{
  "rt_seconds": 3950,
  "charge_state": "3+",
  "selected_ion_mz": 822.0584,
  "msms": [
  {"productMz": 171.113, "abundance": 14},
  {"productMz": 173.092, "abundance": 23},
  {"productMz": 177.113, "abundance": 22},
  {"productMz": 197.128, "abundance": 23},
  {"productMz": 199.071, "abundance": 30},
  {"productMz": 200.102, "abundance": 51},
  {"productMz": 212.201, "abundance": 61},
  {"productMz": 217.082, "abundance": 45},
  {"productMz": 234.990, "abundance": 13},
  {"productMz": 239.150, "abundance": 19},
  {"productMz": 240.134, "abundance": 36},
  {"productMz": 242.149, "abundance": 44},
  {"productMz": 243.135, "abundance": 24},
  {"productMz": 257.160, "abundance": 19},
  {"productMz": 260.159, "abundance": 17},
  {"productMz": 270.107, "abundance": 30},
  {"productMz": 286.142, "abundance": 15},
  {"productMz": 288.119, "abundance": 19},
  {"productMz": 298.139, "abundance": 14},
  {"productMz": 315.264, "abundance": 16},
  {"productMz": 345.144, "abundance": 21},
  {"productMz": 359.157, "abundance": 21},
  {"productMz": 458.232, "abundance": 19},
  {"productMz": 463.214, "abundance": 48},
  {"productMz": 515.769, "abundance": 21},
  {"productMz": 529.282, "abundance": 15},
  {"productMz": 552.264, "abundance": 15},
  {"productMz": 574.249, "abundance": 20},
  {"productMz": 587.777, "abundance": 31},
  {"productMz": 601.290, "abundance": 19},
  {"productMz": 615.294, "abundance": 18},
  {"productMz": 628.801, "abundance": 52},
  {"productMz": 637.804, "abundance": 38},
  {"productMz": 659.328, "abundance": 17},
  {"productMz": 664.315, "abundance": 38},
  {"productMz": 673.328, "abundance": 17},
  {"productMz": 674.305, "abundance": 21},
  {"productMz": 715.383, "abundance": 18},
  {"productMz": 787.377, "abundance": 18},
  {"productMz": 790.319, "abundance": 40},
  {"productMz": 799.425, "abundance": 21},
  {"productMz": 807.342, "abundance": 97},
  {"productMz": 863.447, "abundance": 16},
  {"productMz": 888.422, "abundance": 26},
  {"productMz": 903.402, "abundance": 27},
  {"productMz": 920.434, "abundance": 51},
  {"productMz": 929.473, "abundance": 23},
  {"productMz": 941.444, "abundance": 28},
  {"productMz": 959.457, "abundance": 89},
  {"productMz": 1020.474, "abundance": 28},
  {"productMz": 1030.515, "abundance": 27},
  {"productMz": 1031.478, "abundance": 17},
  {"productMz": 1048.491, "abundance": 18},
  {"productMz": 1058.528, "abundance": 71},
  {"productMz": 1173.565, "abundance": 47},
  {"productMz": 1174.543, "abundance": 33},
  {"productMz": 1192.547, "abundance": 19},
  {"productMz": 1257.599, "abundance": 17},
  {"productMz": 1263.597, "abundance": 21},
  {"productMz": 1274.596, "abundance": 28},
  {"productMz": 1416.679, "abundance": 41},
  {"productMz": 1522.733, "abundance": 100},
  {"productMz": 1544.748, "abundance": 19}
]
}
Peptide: EDLRSWTAVDTAAQISEQKSND, 99%
Modifications: none; Theoretical neutral mass: 2463.1514 Da; Precursor error: +0.8 ppm; Intensity explained: 60%; Bond coverage: 12 of 21; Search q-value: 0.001; Source protein: HLA class I histocompatibility antigen, alpha chain E (HLA-E, P13747); Order not shown by the fragments: E1-S5, S16-Q18, K19-D22
Matched peaks: 807.342 (y7); 959.457 (b8); 1058.528 (b9); 628.801 (b11-H2O 2+); 200.102 (int(AQ)); 920.434 (y8); 463.214 (y4); 1173.565 (b10); 217.082 (a2); 242.149 (int(QI)); 1416.679 (b13); 790.319 (y7-NH3); 637.804 (b11 2+); 664.315 (b12-H2O 2+); 270.107 (int(DTA-H2O)); 1274.596 (b11); 941.444 (b8-H2O); 903.402 (y8-NH3); 888.422 (b7); 173.092 (int(TA)); 345.144 (int(SEQ)); 359.157 (int(DTAA)); 574.249 (y5-NH3); 601.290 (b5); 288.119 (int(DTA)); 257.160 (int(QK)); 1544.748 (b14); 787.377 (b6); 1048.491 (y9); 1031.478 (y9-NH3); 673.328 (b12 2+); 286.142 (int(AVD)); 171.113 (int(AV))

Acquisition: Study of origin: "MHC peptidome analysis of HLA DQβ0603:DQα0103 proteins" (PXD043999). Organism of origin: Homo sapiens. The analysis was done without digesting the sample with a protease. Fragmentation: HCD; instrument: Q Exactive.